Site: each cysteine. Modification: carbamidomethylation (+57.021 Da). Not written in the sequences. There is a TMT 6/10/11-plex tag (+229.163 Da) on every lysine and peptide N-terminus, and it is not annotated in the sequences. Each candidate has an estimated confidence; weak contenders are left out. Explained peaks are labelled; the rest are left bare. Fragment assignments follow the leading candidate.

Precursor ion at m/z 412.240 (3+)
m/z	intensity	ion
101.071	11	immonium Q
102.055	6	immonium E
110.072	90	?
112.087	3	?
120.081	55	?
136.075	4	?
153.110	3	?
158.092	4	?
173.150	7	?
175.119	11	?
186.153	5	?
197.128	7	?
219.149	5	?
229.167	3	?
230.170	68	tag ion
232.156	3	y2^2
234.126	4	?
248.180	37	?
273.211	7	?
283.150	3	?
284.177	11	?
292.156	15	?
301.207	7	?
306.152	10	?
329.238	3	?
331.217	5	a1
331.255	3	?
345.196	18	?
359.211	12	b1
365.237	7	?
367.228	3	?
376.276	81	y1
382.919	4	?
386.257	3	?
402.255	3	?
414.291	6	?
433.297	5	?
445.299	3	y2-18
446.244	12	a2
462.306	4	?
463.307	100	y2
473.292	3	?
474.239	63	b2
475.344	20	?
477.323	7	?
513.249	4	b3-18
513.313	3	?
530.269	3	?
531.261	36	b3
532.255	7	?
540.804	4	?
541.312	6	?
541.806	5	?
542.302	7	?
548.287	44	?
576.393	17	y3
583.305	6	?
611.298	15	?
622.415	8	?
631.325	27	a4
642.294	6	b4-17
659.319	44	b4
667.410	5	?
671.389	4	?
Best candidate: EDGQLSK (confidence 95%)
PTMs: only the fixed ones
Molecular formula: C47[13C]8H93N11[15N]2O18
Share of listed intensity explained: 50%
Cleavages seen: 6 of 6
Protein: Complement C3 (C3, A0A8C0NYP3)
Protein's organism: Canis lupus

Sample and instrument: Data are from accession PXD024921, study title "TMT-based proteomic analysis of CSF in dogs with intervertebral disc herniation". The biological material was derived from Canis lupus familiaris. The study profiles cerebrospinal fluid proteins in dogs with intervertebral disc herniation and in healthy control dogs, to find disease-related proteins and pathways. Nine affected and six healthy dogs were labelled with TMT 10-plex across two multiplexed experiments, each including a pooled internal standard. Metabolomics was done separately. Sample conditions: material: cerebrospinal fluid; multiplexed groups: intervertebral disc herniation and healthy control, with pooled internal standard. Proteolysis was carried out with trypsin. Spectra were acquired on Q Exactive Plus.